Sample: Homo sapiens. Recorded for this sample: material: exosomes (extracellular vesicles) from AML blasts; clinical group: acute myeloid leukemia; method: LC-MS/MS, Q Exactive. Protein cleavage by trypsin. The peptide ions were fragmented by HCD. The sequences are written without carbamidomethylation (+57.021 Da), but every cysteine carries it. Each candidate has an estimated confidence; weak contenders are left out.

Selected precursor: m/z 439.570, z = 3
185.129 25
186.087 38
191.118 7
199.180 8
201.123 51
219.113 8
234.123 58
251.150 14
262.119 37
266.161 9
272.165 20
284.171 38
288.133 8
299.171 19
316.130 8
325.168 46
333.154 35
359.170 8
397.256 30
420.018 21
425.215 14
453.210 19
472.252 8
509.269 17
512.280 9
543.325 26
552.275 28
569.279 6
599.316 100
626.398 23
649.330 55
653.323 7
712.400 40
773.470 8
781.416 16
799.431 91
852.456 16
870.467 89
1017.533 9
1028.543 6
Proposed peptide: LANFASLSDLHK with an M+1 precursor - moderate; else LAN(deam)FASLSDLHK - very low
The 1 Da shift has two readings: isotope or deamidation.
Annotated peaks for the leading candidate: 185.129 b2; 186.087 internal-AN; 191.118 internal-FA-CO; 201.123 internal-SL; 219.113 internal-FA; 234.123 internal-NF-CO; 251.150 internal-LH; 262.119 internal-NF; 266.161 y2-H2O; 284.171 y2; 299.171 b3; 333.154 internal-ANF; 397.256 y3; 453.210 internal-SDLH; 509.269 y9++; 512.280 y4; 599.316 y5; 712.400 y6; 781.416 y7-H2O; 799.431 y7; 852.456 y8-H2O; 870.467 y8; 1017.533 y9